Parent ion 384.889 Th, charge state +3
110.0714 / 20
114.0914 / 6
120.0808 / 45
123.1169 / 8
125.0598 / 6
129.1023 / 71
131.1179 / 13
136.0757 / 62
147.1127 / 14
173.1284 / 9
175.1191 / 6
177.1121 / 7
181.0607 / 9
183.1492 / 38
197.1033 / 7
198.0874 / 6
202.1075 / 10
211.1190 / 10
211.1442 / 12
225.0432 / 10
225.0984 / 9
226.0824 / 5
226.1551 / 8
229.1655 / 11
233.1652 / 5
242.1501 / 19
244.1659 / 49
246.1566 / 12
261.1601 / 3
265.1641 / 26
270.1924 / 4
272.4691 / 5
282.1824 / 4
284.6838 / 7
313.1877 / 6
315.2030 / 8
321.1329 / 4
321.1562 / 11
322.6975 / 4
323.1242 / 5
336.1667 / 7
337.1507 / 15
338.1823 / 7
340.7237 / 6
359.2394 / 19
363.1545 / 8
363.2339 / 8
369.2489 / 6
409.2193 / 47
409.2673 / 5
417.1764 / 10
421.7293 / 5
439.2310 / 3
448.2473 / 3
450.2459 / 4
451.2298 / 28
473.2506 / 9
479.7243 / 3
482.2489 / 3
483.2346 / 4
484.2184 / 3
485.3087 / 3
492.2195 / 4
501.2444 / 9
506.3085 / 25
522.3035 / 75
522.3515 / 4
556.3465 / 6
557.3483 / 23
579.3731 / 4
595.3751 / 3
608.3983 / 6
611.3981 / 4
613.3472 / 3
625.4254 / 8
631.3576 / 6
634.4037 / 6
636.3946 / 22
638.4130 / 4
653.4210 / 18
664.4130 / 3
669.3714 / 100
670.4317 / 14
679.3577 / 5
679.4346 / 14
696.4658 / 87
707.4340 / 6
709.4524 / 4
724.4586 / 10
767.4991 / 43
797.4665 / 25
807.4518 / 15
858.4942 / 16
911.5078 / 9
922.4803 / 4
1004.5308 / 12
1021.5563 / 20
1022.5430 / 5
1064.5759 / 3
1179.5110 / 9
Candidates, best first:
#1 LQNKFLARY, secure, 99%
Modified residues: none
Molecular formula: C54H85N15O13
Theoretical neutral mass: 1151.6451 Da
Intensity explained: 29%
Backbone bonds with an ion: 6 of 8
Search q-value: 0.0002
What each peak is: 120.0808 imm F; 136.0757 imm Y; 242.1501 b2; 321.1562 y2-NH3; 338.1823 y2; 409.2193 y3; 522.3035 y4; 613.3472 b5-H2O; 631.3576 b5; 669.3714 y5; 797.4665 y6; 911.5078 y7; 1022.5430 y8-NH3
Likely interfering peptide: PLAGLAPK, charge 2, m/z 383.74; its peaks: 147.1127 y1; 211.1442 b2; 244.1659 y2; 282.1824 b3; 315.2030 y3; 485.3087 y5; 556.3465 y6

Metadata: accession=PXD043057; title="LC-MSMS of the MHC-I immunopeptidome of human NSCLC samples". The sample analysed here came from Homo sapiens. Recorded for this sample: material: lung tumor tissue; clinical group: non-small cell lung carcinoma; extract: MHC class I immunoprecipitation (W6/32), eluted peptides. Keep in mind that nobody digested this sample with a protease before measuring it. Spectra from orbitrap.